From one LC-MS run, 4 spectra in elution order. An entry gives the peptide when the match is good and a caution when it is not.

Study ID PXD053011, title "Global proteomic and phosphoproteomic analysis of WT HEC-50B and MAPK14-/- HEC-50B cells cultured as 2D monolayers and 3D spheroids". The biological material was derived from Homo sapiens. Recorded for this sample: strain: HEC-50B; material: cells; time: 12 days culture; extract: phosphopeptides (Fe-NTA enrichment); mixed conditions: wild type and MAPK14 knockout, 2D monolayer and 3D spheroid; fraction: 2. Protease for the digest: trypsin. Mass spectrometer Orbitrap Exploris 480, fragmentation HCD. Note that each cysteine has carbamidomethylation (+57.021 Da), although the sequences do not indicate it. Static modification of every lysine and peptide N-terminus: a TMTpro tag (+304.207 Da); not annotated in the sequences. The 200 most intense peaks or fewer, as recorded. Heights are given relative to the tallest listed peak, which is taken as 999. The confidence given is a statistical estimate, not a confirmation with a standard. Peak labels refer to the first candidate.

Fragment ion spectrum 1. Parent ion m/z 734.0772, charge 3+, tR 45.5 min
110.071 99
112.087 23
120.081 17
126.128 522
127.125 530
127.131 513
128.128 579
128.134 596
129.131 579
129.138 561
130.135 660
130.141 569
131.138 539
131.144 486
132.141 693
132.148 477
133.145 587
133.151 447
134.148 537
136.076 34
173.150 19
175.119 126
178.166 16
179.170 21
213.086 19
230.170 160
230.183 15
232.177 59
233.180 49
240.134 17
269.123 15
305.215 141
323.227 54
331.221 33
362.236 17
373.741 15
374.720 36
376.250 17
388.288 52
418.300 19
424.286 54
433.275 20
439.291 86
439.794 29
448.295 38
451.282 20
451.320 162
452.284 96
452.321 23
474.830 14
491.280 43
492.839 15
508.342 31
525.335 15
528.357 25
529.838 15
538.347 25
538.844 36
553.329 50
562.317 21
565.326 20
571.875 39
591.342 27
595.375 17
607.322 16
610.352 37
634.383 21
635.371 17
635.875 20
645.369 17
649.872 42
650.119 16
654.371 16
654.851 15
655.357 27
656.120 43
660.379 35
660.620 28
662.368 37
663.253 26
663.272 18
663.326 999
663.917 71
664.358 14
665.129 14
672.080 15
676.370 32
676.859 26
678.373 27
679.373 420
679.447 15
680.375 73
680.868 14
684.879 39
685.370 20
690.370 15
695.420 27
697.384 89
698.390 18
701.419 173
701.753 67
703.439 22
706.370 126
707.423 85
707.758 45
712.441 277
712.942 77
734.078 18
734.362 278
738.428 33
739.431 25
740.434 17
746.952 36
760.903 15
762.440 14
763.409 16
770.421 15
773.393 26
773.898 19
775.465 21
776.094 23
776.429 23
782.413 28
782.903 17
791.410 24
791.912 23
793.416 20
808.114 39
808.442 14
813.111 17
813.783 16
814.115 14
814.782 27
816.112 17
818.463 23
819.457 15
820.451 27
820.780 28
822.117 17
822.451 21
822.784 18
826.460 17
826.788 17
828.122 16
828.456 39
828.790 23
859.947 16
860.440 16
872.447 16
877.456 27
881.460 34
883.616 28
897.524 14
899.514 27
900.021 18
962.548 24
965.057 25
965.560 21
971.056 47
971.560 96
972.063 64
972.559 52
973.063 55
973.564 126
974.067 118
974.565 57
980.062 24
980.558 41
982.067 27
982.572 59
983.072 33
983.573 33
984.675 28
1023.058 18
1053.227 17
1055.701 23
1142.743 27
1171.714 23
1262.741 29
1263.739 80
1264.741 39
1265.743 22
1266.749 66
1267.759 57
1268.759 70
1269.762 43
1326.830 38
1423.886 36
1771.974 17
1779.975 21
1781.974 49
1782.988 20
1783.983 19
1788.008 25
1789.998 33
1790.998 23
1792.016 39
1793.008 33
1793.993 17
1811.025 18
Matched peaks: 120.081 imm F, 126.128 tag reporter, 127.125 tag reporter, 127.131 tag reporter, 128.128 tag reporter, 128.134 tag reporter, 129.131 tag reporter, 129.138 tag reporter, 130.135 tag reporter, 130.141 tag reporter, 131.138 tag reporter, 131.144 tag reporter, 132.141 tag reporter, 132.148 tag reporter, 133.145 tag reporter, 133.151 tag reporter, 134.148 tag reporter, 305.215 intact tag, 424.286 a1, 451.320 y1, 452.284 b1, 452.321 y1 isotope, 492.839 y3 2+, 525.335 a2, 528.357 y4 2+, 553.329 b2, 571.875 y5 2+, 610.352 b3, 663.917 y7 2+, 679.373 b4-H3PO4, 680.375 b4-H3PO4 isotope, 701.419 parent-H3PO4 3+, 701.753 parent-H3PO4 3+ isotope, 703.439 y8-H2O 2+, 712.441 y8 2+, 712.942 y8 2+ isotope, 734.078 parent 3+, 746.952 y9-H3PO4 2+, 775.465 y10-H3PO4 2+, 826.460 b11-H3PO4 2+, 883.616 y2, 984.675 y3, 1055.701 y4, 1142.743 y5, 1326.830 y7, 1423.886 y8
Rank 1: FTGS(ph)PPSSATKK (0.99)
Chemical formula: C77[13C]21H162N17[15N]6O30P
Backbone bonds with an ion: 10 of 11

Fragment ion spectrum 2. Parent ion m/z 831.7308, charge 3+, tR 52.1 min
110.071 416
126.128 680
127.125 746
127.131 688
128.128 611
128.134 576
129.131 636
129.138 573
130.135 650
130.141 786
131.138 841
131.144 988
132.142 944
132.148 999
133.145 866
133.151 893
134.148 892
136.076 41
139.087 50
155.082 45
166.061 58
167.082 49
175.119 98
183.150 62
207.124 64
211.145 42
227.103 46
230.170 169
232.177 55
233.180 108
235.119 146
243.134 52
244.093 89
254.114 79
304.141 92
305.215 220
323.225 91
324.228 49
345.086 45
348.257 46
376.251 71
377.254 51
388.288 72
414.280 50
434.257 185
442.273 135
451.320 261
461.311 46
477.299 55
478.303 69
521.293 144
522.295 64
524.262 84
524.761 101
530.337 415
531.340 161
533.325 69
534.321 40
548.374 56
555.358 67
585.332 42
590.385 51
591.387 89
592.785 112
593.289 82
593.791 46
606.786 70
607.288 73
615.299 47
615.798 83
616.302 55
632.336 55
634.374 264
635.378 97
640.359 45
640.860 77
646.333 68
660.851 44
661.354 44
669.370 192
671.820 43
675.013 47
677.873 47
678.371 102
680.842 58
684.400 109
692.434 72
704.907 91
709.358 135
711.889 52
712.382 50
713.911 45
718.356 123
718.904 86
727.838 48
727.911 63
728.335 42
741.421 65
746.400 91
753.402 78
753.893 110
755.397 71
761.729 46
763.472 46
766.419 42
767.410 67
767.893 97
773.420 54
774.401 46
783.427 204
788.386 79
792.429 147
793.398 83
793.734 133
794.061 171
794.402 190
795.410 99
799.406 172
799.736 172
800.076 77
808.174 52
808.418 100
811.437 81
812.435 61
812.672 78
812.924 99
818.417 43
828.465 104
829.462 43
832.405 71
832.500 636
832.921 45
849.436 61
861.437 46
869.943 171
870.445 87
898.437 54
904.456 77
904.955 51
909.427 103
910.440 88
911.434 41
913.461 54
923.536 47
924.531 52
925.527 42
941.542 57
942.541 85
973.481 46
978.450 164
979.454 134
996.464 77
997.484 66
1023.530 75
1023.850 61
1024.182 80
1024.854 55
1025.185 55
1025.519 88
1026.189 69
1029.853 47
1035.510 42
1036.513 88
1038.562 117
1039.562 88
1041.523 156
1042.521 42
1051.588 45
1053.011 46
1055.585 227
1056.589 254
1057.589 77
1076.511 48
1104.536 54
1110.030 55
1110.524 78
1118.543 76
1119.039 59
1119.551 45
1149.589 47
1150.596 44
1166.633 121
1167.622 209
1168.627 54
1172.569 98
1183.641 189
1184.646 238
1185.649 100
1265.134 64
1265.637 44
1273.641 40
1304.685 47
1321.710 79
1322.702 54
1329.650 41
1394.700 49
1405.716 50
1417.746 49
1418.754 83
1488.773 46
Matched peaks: 110.071 imm H, 126.128 tag reporter, 127.125 tag reporter, 127.131 tag reporter, 128.128 tag reporter, 128.134 tag reporter, 129.131 tag reporter, 129.138 tag reporter, 130.135 tag reporter, 130.141 tag reporter, 131.138 tag reporter, 131.144 tag reporter, 132.142 tag reporter, 132.148 tag reporter, 133.145 tag reporter, 133.151 tag reporter, 134.148 tag reporter, 244.093 y2-H2O, 305.215 intact tag, 324.228 PLL internal, 434.257 b1, 521.293 b2, 522.295 b2 isotope, 606.786 b8-H3PO4 2+, 607.288 b8-H3PO4 2+ isotope, 634.374 b3, 635.378 b3 isotope, 660.851 y11 2+, 661.354 y11 2+ isotope, 727.838 b10-H3PO4 2+, 728.335 b10-H3PO4 2+ isotope, 741.421 y6, 811.437 y7-NH3, 812.435 y7-NH3 isotope, 828.465 y7, 829.462 y7 isotope, 909.427 b5, 923.536 y8-H2O, 941.542 y8, 978.450 b6-H3PO4, 979.454 b6-H3PO4 isotope, 1038.562 y9-NH3, 1039.562 y9-NH3 isotope, 1055.585 y9, 1056.589 y9 isotope, 1057.589 y9 2nd isotope, 1183.641 y10, 1184.646 y10 isotope, 1185.649 y10 2nd isotope, 1417.746 y12, 1418.754 y12 isotope
Rank 1: ESLCDS(ph)PHQNLSRPLLEN (0.99)
Chemical formula: C95[13C]7H167N28[15N]2O38PS
Backbone bonds with an ion: 11 of 17

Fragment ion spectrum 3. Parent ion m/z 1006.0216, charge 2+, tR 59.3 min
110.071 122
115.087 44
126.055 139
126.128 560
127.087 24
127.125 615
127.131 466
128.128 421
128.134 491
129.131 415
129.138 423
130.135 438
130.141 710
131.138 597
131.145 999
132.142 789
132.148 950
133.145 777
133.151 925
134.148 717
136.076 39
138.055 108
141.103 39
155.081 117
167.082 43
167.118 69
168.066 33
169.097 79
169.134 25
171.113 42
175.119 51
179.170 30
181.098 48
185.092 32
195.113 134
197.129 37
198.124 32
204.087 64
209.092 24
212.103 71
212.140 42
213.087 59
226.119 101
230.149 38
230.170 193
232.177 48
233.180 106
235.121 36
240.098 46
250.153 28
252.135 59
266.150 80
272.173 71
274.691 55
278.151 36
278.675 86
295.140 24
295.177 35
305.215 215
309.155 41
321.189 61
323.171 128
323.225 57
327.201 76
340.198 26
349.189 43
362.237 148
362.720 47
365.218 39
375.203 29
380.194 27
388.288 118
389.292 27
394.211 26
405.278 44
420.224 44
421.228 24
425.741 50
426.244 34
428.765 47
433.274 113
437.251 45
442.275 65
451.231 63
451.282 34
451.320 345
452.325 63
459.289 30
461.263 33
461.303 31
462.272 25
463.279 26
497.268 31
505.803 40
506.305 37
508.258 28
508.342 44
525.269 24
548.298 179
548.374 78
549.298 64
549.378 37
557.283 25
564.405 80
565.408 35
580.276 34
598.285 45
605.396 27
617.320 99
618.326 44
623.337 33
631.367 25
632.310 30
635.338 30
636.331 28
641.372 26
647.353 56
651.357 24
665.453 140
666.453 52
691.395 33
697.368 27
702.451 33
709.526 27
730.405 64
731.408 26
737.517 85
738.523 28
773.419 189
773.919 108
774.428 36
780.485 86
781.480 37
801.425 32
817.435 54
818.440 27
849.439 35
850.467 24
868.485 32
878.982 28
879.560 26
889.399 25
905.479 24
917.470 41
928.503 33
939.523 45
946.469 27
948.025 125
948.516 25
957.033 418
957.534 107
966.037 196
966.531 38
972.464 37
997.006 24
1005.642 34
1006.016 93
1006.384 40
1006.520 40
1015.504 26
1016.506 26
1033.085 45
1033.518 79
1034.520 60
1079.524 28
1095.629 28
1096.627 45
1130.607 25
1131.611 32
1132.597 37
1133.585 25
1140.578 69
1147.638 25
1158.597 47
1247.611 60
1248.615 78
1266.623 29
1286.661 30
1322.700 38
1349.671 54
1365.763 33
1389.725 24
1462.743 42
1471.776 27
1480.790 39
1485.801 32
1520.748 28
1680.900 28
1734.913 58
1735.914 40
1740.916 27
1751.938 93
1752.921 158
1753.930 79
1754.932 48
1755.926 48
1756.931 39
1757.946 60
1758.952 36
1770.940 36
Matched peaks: 126.128 tag reporter, 127.125 tag reporter, 127.131 tag reporter, 128.128 tag reporter, 128.134 tag reporter, 129.131 tag reporter, 129.138 tag reporter, 130.135 tag reporter, 130.141 tag reporter, 131.138 tag reporter, 131.145 tag reporter, 132.142 tag reporter, 132.148 tag reporter, 133.145 tag reporter, 133.151 tag reporter, 134.148 tag reporter, 305.215 intact tag, 405.278 a1, 433.274 b1, 451.320 y1, 452.325 y1 isotope, 548.298 b2, 549.298 b2 isotope, 564.405 y2, 565.408 y2 isotope, 617.320 b3-H3PO4, 618.326 b3-H3PO4 isotope, 665.453 y3, 666.453 y3 isotope, 730.405 b4-H3PO4, 731.408 b4-H3PO4 isotope, 780.485 y4, 817.435 b5-H3PO4, 818.440 b5-H3PO4 isotope, 997.006 parent-NH3 2+, 1033.518 b7-H3PO4, 1034.520 b7-H3PO4 isotope, 1095.629 y7, 1096.627 y7 isotope, 1247.611 b9-H3PO4, 1248.615 b9-H3PO4 isotope, 1462.743 y10
Rank 1: QDS(ph)LSSEVDTLK isolated at M+1 (0.75) or QDSLS(ph)SEVDTLK isolated at M+1 (0.15)

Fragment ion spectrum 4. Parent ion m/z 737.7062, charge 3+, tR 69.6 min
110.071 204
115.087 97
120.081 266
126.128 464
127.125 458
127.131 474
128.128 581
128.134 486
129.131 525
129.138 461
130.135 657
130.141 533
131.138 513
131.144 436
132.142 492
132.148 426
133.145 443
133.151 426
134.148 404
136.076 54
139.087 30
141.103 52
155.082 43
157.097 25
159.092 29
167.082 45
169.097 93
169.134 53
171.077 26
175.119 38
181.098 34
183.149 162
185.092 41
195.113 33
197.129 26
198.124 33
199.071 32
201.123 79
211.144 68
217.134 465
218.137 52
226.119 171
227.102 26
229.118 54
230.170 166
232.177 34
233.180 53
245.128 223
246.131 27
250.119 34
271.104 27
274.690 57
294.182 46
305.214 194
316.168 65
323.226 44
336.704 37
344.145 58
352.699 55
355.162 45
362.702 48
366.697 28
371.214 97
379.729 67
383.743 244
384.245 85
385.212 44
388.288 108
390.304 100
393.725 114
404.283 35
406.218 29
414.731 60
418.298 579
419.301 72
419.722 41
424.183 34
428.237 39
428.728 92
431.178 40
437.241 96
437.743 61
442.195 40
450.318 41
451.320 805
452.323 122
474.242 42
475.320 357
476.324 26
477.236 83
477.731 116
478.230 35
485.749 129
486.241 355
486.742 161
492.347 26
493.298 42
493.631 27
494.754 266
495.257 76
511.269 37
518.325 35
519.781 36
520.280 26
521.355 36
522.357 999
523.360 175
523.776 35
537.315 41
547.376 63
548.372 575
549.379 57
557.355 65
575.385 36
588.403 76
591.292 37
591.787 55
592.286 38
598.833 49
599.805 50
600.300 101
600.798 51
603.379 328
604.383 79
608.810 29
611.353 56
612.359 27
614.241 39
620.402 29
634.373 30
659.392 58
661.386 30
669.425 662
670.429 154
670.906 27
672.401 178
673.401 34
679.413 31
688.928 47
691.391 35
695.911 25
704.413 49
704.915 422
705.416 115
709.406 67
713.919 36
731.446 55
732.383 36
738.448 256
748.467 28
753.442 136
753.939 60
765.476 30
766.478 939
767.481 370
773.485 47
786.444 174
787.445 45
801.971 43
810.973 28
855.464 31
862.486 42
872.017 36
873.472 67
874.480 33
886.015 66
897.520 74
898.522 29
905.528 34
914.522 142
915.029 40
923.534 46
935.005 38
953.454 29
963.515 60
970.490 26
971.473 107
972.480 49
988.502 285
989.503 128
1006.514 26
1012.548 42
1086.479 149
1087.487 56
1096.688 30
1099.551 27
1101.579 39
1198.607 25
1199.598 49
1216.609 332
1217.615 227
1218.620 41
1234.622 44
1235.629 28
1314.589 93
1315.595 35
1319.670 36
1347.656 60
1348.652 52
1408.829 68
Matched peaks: 120.081 imm F, 126.128 tag reporter, 127.125 tag reporter, 127.131 tag reporter, 128.128 tag reporter, 128.134 tag reporter, 129.131 tag reporter, 129.138 tag reporter, 130.135 tag reporter, 130.141 tag reporter, 131.138 tag reporter, 131.144 tag reporter, 132.142 tag reporter, 132.148 tag reporter, 133.145 tag reporter, 133.151 tag reporter, 134.148 tag reporter, 201.123 DL-CO internal, 217.134 PF-CO internal, 218.137 PF-CO internal isotope, 229.118 DL internal, 245.128 PF internal, 246.131 PF internal isotope, 305.214 intact tag, 316.168 PFA internal, 344.145 DLD internal, 383.743 y4 2+, 384.245 y4 2+ isotope, 390.304 a1, 418.298 b1, 419.301 b1 isotope, 431.178 SDLD internal, 451.320 y1, 452.323 y1 isotope, 475.320 b2, 476.324 b2 isotope, 522.357 y2, 523.360 y2 isotope, 575.385 a3, 603.379 b3, 604.383 b3 isotope, 669.425 y3, 670.429 y3 isotope, 672.401 b4-H3PO4, 673.401 b4-H3PO4 isotope, 748.467 y4-H2O, 766.478 y4, 767.481 y4 isotope, 786.444 b5-H3PO4, 787.445 b5-H3PO4 isotope, 873.472 b6-H3PO4, 874.480 b6-H3PO4 isotope, 897.520 y5, 898.522 y5 isotope, 988.502 b7-H3PO4, 989.503 b7-H3PO4 isotope, 1012.548 y6, 1086.479 b7, 1087.487 b7 isotope, 1101.579 b8-H3PO4, 1216.609 b9-H3PO4, 1217.615 b9-H3PO4 isotope, 1218.620 b9-H3PO4 2nd isotope, 1314.589 b9, 1315.595 b9 isotope, 1347.656 b10-H3PO4, 1348.652 b10-H3PO4 isotope
Rank 1: LGQS(ph)NSDLDMPFAK (0.98)
Chemical formula: C81[13C]14H154N19[15N]4O32PS
Backbone bonds with an ion: 10 of 13